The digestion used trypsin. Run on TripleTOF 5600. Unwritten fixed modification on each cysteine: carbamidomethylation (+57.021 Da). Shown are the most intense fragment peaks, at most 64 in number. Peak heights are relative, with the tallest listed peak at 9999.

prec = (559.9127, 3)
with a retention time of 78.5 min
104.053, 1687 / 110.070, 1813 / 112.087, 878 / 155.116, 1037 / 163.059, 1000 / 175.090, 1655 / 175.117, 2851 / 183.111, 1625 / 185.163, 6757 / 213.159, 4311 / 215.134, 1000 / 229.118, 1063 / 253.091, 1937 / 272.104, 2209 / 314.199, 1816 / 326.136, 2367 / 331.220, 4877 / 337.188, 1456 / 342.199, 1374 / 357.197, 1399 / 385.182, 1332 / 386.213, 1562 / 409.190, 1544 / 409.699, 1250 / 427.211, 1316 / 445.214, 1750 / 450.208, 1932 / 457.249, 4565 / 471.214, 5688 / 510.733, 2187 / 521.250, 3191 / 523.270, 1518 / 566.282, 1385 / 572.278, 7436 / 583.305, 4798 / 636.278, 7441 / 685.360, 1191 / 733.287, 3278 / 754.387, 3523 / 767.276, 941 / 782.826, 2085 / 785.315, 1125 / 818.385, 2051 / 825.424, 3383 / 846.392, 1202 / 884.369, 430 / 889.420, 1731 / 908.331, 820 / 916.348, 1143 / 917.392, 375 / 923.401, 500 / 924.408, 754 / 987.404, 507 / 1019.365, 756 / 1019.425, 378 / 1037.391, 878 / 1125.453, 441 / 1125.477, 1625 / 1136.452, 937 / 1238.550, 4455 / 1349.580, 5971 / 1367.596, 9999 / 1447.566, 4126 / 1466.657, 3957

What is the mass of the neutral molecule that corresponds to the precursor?
Take the m/z, subtract 1.00728, multiply what remains by 3, and you get 1676.716 Da.

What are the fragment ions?
mz,ion
110.070,immonium H
112.087,immonium R-NH3
175.117,y1
185.163,a2
213.159,b2
229.118,internal VE
253.091,internal DH
314.199,y2-NH3
331.220,y2
342.199,b3
471.214,y8²⁺
566.282,y4-NH3
583.305,y4
733.287,y12²⁺
782.826,y13²⁺
923.401,y8-H2O
924.408,y8-NH3
1125.477,y10-H3PO4
1238.550,y11-H3PO4
1367.596,y12-H3PO4
1447.566,y12-H2O
1466.657,y13-H3PO4

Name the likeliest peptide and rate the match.
IVEIS(+79.97)DGEGDHDRR
Est. probability: 0.99

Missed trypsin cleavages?
missed=1; after R13.

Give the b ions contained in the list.
b2 and b3.